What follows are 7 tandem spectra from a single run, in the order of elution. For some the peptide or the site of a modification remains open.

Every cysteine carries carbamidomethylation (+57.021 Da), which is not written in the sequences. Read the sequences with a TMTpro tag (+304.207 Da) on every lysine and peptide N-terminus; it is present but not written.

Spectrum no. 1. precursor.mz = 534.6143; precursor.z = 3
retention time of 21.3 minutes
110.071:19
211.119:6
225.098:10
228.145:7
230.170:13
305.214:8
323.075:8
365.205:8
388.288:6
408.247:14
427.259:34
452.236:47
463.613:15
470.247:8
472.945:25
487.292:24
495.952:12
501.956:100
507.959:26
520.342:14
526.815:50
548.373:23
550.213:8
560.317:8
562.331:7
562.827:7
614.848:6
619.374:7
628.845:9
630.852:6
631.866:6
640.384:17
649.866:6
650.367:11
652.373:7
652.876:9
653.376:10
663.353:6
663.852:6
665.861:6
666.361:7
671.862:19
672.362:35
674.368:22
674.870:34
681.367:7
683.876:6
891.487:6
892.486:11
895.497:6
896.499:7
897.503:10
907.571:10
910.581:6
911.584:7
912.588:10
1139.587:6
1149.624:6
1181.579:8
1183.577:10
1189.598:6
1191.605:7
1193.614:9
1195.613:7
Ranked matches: {"AKEDARHS(+79.97)": "high"}
Error: -0.6 ppm | Observed mass: 1600.821 Da
Explained peaks:
110.071:19 = H immonium
211.119:6 = none
225.098:10 = y_2-H3PO4
228.145:7 = none
230.170:13 = none
305.214:8 = cleaved tag
323.075:8 = y_2
365.205:8 = internal ARH
388.288:6 = none
408.247:14 = none
427.259:34 = none
452.236:47 = y_4-H3PO4
463.613:15 = none
470.247:8 = none
472.945:25 = none
487.292:24 = none
495.952:12 = none
501.956:100 = precursor-H3PO4+++
507.959:26 = none
520.342:14 = none
526.815:50 = b_4++
548.373:23 = none
550.213:8 = y_4
560.317:8 = none
562.331:7 = b_5++
562.827:7 = b_5++ isotope
614.848:6 = none
619.374:7 = none
628.845:9 = none
630.852:6 = none
631.866:6 = b_6-NH3++
640.384:17 = b_6++
649.866:6 = none
650.367:11 = none
652.373:7 = none
652.876:9 = none
653.376:10 = none
663.353:6 = none
663.852:6 = none
665.861:6 = none
666.361:7 = none
671.862:19 = none
672.362:35 = none
674.368:22 = none
674.870:34 = none
681.367:7 = none
683.876:6 = none
891.487:6 = none
892.486:11 = none
895.497:6 = none
896.499:7 = none
897.503:10 = none
907.571:10 = none
910.581:6 = none
911.584:7 = none
912.588:10 = none
1139.587:6 = none
1149.624:6 = none
1181.579:8 = none
1183.577:10 = none
1189.598:6 = none
1191.605:7 = none
1193.614:9 = none
1195.613:7 = none

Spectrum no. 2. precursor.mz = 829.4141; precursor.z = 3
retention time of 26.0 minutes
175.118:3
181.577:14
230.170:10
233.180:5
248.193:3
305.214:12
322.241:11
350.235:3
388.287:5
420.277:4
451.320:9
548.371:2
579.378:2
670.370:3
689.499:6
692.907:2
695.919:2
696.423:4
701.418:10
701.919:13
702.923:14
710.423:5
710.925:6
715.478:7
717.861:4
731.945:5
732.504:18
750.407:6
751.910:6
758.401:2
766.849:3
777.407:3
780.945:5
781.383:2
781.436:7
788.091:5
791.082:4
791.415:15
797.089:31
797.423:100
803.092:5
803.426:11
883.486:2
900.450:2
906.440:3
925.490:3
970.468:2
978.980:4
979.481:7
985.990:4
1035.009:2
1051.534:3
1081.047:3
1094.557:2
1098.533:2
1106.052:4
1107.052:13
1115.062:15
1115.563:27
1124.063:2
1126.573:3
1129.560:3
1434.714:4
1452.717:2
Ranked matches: {"NGRY(+79.97)EGSSRNVSSEQK": "very low", "NGRYEGSSRNVS(+79.97)SEQK": "very low", "NGRYEGSSRNVSS(+79.97)EQK": "very low", "NGRYEGSS(+79.97)RNVSSEQK": "very low"}
Observed mass: 2485.220 Da
Explained peaks, assuming the first:
175.118:3 = none
181.577:14 = none
230.170:10 = none
233.180:5 = none
248.193:3 = none
305.214:12 = cleaved tag
322.241:11 = none
350.235:3 = none
388.287:5 = none
420.277:4 = none
451.320:9 = y_1
548.371:2 = none
579.378:2 = y_2
670.370:3 = none
689.499:6 = none
692.907:2 = none
695.919:2 = none
696.423:4 = none
701.418:10 = none
701.919:13 = none
702.923:14 = none
710.423:5 = none
710.925:6 = none
715.478:7 = none
717.861:4 = none
731.945:5 = none
732.504:18 = none
750.407:6 = none
751.910:6 = none
758.401:2 = none
766.849:3 = none
777.407:3 = none
780.945:5 = none
781.383:2 = none
781.436:7 = none
788.091:5 = none
791.082:4 = none
791.415:15 = none
797.089:31 = none
797.423:100 = y_12-H2O++
803.092:5 = none
803.426:11 = none
883.486:2 = none
900.450:2 = none
906.440:3 = none
925.490:3 = none
970.468:2 = none
978.980:4 = none
979.481:7 = none
985.990:4 = none
1035.009:2 = none
1051.534:3 = none
1081.047:3 = none
1094.557:2 = none
1098.533:2 = none
1106.052:4 = none
1107.052:13 = none
1115.062:15 = none
1115.563:27 = none
1124.063:2 = none
1126.573:3 = none
1129.560:3 = none
1434.714:4 = none
1452.717:2 = none

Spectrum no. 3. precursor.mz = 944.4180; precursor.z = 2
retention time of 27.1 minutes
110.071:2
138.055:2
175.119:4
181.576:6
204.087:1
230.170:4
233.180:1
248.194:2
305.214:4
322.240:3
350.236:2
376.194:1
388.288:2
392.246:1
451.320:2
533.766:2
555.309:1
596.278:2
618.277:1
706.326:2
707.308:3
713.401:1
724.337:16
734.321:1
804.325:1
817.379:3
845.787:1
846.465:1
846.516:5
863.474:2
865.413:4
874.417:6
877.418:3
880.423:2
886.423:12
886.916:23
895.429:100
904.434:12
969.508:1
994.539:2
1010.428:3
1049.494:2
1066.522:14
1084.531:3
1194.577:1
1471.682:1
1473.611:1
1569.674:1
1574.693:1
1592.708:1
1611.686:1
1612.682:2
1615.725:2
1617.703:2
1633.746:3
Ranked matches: {"SYS(+79.97)RGGGDQGYGSGR": "very high"}
Error: -1.0 ppm | Observed mass: 1886.821 Da
Explained peaks:
110.071:2 = none
138.055:2 = none
175.119:4 = y_1
181.576:6 = none
204.087:1 = none
230.170:4 = none
233.180:1 = none
248.194:2 = none
305.214:4 = cleaved tag
322.240:3 = none
350.236:2 = none
376.194:1 = y_4
388.288:2 = none
392.246:1 = b_1
451.320:2 = none
533.766:2 = b_8-H3PO4++
555.309:1 = b_2
596.278:2 = y_6
618.277:1 = y_13-H3PO4++
706.326:2 = y_7-H2O
707.308:3 = y_7-NH3
713.401:1 = none
724.337:16 = y_7
734.321:1 = none
804.325:1 = none
817.379:3 = none
845.787:1 = none
846.465:1 = none
846.516:5 = none
863.474:2 = none
865.413:4 = none
874.417:6 = none
877.418:3 = none
880.423:2 = none
886.423:12 = none
886.916:23 = none
895.429:100 = precursor-H3PO4++
904.434:12 = none
969.508:1 = none
994.539:2 = none
1010.428:3 = y_11
1049.494:2 = none
1066.522:14 = b_8-H3PO4
1084.531:3 = none
1194.577:1 = b_9-H3PO4
1471.682:1 = b_12-H3PO4
1473.611:1 = none
1569.674:1 = b_12
1574.693:1 = none
1592.708:1 = none
1611.686:1 = none
1612.682:2 = none
1615.725:2 = none
1617.703:2 = none
1633.746:3 = none

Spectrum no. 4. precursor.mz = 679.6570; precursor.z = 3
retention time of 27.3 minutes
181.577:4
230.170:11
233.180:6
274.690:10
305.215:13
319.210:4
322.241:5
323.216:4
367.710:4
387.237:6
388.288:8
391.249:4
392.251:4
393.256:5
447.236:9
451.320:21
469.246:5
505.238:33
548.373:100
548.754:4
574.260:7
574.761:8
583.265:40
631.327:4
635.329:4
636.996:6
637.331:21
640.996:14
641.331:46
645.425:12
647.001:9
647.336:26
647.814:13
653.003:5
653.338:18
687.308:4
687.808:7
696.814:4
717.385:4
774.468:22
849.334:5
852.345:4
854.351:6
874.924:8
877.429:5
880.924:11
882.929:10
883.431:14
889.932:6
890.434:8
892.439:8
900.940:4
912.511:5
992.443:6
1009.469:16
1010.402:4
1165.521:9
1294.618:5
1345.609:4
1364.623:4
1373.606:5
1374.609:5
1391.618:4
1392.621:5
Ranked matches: {"GRSECDSS(+79.97)PEPK": "very high"}
Error: -1.9 ppm | Observed mass: 2035.949 Da
Explained peaks:
181.577:4 = none
230.170:11 = none
233.180:6 = none
274.690:10 = y_2++
305.215:13 = cleaved tag
319.210:4 = none
322.241:5 = none
323.216:4 = none
367.710:4 = b_4++
387.237:6 = none
388.288:8 = none
391.249:4 = none
392.251:4 = none
393.256:5 = none
447.236:9 = none
451.320:21 = y_1
469.246:5 = none
505.238:33 = b_6++
548.373:100 = y_2
548.754:4 = b_7++
574.260:7 = none
574.761:8 = none
583.265:40 = b_8-H3PO4++
631.327:4 = none
635.329:4 = none
636.996:6 = none
637.331:21 = none
640.996:14 = none
641.331:46 = none
645.425:12 = none
647.001:9 = precursor-H3PO4+++
647.336:26 = none
647.814:13 = none
653.003:5 = none
653.338:18 = none
687.308:4 = none
687.808:7 = none
696.814:4 = none
717.385:4 = b_4-NH3
774.468:22 = y_4
849.334:5 = none
852.345:4 = none
854.351:6 = none
874.924:8 = none
877.429:5 = none
880.924:11 = none
882.929:10 = none
883.431:14 = none
889.932:6 = none
890.434:8 = none
892.439:8 = none
900.940:4 = none
912.511:5 = none
992.443:6 = b_6-NH3
1009.469:16 = b_6
1010.402:4 = none
1165.521:9 = b_8-H3PO4
1294.618:5 = none
1345.609:4 = none
1364.623:4 = none
1373.606:5 = none
1374.609:5 = none
1391.618:4 = b_10-H3PO4
1392.621:5 = b_10-H3PO4 isotope

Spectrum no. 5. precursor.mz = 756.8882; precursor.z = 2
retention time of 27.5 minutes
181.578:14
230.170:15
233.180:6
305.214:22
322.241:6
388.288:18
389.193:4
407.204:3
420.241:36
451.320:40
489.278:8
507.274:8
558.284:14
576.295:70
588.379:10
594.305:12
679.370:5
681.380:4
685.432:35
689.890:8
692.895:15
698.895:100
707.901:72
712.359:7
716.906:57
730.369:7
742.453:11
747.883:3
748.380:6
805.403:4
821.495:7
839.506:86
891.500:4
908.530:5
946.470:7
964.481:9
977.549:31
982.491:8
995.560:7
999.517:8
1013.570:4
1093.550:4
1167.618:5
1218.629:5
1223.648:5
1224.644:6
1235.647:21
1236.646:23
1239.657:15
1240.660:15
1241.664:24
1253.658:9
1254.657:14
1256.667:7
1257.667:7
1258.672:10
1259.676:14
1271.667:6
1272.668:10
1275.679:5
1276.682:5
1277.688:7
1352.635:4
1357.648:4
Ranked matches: {"DSS(+79.97)PGPHK": "very high"}
Error: -0.8 ppm | Observed mass: 1511.762 Da
Explained peaks:
181.578:14 = none
230.170:15 = none
233.180:6 = none
305.214:22 = cleaved tag
322.241:6 = none
388.288:18 = none
389.193:4 = internal PGPH
407.204:3 = none
420.241:36 = b_1
451.320:40 = y_1
489.278:8 = none
507.274:8 = b_2
558.284:14 = none
576.295:70 = b_3-H3PO4
588.379:10 = y_2
594.305:12 = none
679.370:5 = none
681.380:4 = none
685.432:35 = y_3
689.890:8 = none
692.895:15 = none
698.895:100 = none
707.901:72 = precursor-H3PO4++
712.359:7 = none
716.906:57 = none
730.369:7 = b_5-H3PO4
742.453:11 = y_4
747.883:3 = precursor-H2O++
748.380:6 = precursor-NH3++
805.403:4 = none
821.495:7 = none
839.506:86 = y_5
891.500:4 = none
908.530:5 = y_6-H3PO4
946.470:7 = none
964.481:9 = b_7-H3PO4
977.549:31 = none
982.491:8 = none
995.560:7 = y_7-H3PO4
999.517:8 = none
1013.570:4 = none
1093.550:4 = none
1167.618:5 = none
1218.629:5 = none
1223.648:5 = none
1224.644:6 = none
1235.647:21 = none
1236.646:23 = none
1239.657:15 = none
1240.660:15 = none
1241.664:24 = none
1253.658:9 = none
1254.657:14 = none
1256.667:7 = none
1257.667:7 = none
1258.672:10 = none
1259.676:14 = none
1271.667:6 = none
1272.668:10 = none
1275.679:5 = none
1276.682:5 = none
1277.688:7 = none
1352.635:4 = none
1357.648:4 = none

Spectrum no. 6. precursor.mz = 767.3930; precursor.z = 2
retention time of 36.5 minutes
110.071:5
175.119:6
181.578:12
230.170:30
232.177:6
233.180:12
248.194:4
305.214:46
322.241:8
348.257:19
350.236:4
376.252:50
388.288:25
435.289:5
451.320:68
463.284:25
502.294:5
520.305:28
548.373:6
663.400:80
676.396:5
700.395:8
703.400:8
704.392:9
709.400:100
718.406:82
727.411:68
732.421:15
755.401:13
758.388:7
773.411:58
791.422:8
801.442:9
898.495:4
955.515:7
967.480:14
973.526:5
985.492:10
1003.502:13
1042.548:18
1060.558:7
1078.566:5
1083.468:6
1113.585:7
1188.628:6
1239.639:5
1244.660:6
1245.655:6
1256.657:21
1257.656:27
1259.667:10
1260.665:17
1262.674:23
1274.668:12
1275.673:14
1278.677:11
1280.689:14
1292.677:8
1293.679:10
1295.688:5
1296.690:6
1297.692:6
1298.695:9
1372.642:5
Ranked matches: {"ASGPSS(+79.97)PDK": "very high"}
Error: -1.2 ppm | Observed mass: 1532.771 Da
Explained peaks:
110.071:5 = none
175.119:6 = none
181.578:12 = none
230.170:30 = none
232.177:6 = none
233.180:12 = none
248.194:4 = none
305.214:46 = cleaved tag
322.241:8 = none
348.257:19 = a_1
350.236:4 = none
376.252:50 = b_1
388.288:25 = none
435.289:5 = a_2
451.320:68 = y_1
463.284:25 = b_2
502.294:5 = b_3-H2O
520.305:28 = b_3
548.373:6 = none
663.400:80 = y_3
676.396:5 = a_5
700.395:8 = none
703.400:8 = none
704.392:9 = b_5
709.400:100 = none
718.406:82 = precursor-H3PO4++
727.411:68 = none
732.421:15 = y_4-H3PO4
755.401:13 = none
758.388:7 = precursor-H2O++
773.411:58 = b_6-H3PO4
791.422:8 = none
801.442:9 = none
898.495:4 = none
955.515:7 = none
967.480:14 = none
973.526:5 = y_7-H3PO4
985.492:10 = b_8-H3PO4
1003.502:13 = none
1042.548:18 = none
1060.558:7 = y_8-H3PO4
1078.566:5 = none
1083.468:6 = b_8
1113.585:7 = none
1188.628:6 = none
1239.639:5 = none
1244.660:6 = none
1245.655:6 = none
1256.657:21 = none
1257.656:27 = none
1259.667:10 = none
1260.665:17 = none
1262.674:23 = none
1274.668:12 = none
1275.673:14 = none
1278.677:11 = none
1280.689:14 = none
1292.677:8 = none
1293.679:10 = none
1295.688:5 = none
1296.690:6 = none
1297.692:6 = none
1298.695:9 = none
1372.642:5 = none

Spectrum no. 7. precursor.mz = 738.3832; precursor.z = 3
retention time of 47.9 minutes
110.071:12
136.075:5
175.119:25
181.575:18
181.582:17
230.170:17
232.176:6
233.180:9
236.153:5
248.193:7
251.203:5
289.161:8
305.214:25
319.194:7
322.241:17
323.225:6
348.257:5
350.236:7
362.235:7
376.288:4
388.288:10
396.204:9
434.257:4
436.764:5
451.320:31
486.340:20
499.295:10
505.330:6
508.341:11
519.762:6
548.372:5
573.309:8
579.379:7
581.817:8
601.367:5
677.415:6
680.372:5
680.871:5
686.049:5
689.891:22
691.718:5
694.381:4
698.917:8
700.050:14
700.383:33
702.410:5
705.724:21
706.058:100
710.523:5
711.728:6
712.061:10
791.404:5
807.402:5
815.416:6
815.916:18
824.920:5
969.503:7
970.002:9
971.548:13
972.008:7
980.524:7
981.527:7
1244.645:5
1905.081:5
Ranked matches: {"GRRQS(+79.97)GTDLQEDVIVR": "moderate", "GRRQSGT(+79.97)DLQEDVIVR": "very low"}
Observed mass: 2212.128 Da
Explained peaks, assuming the first:
110.071:12 = none
136.075:5 = none
175.119:25 = y_1
181.575:18 = none
181.582:17 = none
230.170:17 = none
232.176:6 = none
233.180:9 = none
236.153:5 = none
248.193:7 = none
251.203:5 = none
289.161:8 = none
305.214:25 = cleaved tag
319.194:7 = none
322.241:17 = none
323.225:6 = none
348.257:5 = none
350.236:7 = none
362.235:7 = b_1
376.288:4 = none
388.288:10 = none
396.204:9 = none
434.257:4 = none
436.764:5 = none
451.320:31 = none
486.340:20 = y_4
499.295:10 = none
505.330:6 = none
508.341:11 = none
519.762:6 = none
548.372:5 = none
573.309:8 = none
579.379:7 = none
581.817:8 = none
601.367:5 = y_5
677.415:6 = none
680.372:5 = none
680.871:5 = none
686.049:5 = none
689.891:22 = none
691.718:5 = none
694.381:4 = none
698.917:8 = none
700.050:14 = none
700.383:33 = none
702.410:5 = none
705.724:21 = precursor-H3PO4+++
706.058:100 = none
710.523:5 = none
711.728:6 = none
712.061:10 = none
791.404:5 = none
807.402:5 = none
815.416:6 = b_12-H3PO4++
815.916:18 = none
824.920:5 = none
969.503:7 = b_5
970.002:9 = none
971.548:13 = y_8
972.008:7 = none
980.524:7 = none
981.527:7 = none
1244.645:5 = y_11
1905.081:5 = none

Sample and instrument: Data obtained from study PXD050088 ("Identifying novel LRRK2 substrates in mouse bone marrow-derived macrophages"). Source organism: Mus musculus. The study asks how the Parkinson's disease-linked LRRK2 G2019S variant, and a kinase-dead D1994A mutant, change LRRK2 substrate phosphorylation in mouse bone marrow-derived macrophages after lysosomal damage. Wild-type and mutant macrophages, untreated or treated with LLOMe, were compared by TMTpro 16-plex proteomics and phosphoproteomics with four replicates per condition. The peptides come from proteins digested with trypsin. Fragmentation: HCD; instrument: Orbitrap Eclipse.